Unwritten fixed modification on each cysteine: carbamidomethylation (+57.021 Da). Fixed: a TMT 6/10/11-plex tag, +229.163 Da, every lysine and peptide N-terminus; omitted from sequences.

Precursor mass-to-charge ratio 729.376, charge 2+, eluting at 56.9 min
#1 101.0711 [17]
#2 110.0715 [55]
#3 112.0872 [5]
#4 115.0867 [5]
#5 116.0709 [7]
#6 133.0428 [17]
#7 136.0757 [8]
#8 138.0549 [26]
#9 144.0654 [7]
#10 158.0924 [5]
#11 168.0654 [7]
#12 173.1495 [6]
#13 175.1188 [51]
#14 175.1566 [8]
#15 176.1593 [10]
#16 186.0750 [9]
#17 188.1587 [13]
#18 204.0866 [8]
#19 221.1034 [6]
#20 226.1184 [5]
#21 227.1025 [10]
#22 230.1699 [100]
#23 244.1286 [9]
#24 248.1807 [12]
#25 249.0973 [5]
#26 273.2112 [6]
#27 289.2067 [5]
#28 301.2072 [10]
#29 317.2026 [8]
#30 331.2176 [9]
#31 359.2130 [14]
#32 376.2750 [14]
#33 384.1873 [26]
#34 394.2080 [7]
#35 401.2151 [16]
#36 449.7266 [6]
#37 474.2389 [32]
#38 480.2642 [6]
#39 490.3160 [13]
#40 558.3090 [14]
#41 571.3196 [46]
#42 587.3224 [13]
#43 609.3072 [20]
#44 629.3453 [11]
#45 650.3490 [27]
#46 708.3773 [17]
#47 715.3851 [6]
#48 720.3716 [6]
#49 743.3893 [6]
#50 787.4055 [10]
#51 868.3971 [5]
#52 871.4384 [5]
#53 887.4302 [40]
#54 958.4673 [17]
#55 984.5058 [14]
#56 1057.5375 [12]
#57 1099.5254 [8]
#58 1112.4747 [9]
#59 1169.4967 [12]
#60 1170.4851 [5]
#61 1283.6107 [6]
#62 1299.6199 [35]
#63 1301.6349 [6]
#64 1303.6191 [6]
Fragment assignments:
mz,ion
175.1188,y1
401.2151,y3
571.3196,y5
984.5058,y9
1099.5254,y10
359.2130,b1
474.2389,b2
587.3224,b3
715.3851,b4
887.4302,b6
958.4673,b7
1057.5375,b8
158.0924,y1-NH3
384.1873,y3-NH3
331.2176,a1
720.3716,precursor-H2O^2+
101.0711,imm. Q
112.0872,imm. R-NH3
230.1699,cleaved tag
Leading candidate: EDLQGDAVPER (prob. 99%)
Formula: C58[13C]4H101N16[15N]O23
Calculated monoisotopic mass: 1456.7361 Da
Matched intensity: 47%
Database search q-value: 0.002
Order not shown by the fragments: G5-D6, P9-E10

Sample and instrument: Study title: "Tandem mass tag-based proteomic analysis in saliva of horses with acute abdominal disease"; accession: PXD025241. Sample origin: Equus caballus. Sample details: material: saliva; mixed conditions: acute abdominal disease and healthy horses with pooled internal standard. Digestion: trypsin. The instrument was Q Exactive Plus.